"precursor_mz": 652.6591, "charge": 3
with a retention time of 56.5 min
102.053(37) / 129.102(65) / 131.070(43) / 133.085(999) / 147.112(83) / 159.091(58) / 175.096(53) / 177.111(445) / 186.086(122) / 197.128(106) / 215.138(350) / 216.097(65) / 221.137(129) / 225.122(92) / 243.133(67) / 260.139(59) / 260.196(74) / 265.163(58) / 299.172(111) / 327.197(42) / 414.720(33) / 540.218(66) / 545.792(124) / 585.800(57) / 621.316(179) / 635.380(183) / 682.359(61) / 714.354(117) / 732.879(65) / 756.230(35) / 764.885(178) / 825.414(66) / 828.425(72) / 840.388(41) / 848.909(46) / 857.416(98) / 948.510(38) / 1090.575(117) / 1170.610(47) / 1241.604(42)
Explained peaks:
147.112  y1 +K
260.196  y2 +L
828.425  y7
414.720  y7++
1170.610  y10 +NLD
585.800  y10++
1241.604  y11 +A
621.316  y11++
714.354  y12++ +W
764.885  y13++ +T
857.416  y15++ +GQ
243.133  b2 +EL
129.102  y1-H2O
682.359  y12-CH4SO++
732.879  y13-CH4SO++
825.414  y15-CH4SO++
848.909  y15-NH3++
225.122  b2-H2O
840.388  b15-NH3++
102.053  a1
215.138  a2
299.172  internal-LGQ
159.091  imm. W
Peptide: ELGQTWANLDHM(+15.99)VGQLK
Posterior probability: 99%
Lower-ranked matches: none found
Molecular formula: C85H134N24O27S; Theoretical neutral mass: 1954.9571 Da; Matched intensity: 43%; Bonds covered: 8 of 16; Protein: Nesprin-1 (SYNE1, Q8NF91); Species: Homo sapiens; Observed mass: 1954.955 Da; Residues the ladder does not order: E1-L2, G3-Q4, N8-D10, H11-Q15

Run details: Sample species: Homo sapiens. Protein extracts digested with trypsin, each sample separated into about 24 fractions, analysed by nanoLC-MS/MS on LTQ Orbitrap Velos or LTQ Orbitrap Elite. Proteins were digested with trypsin. Fragmentation technique: HCD.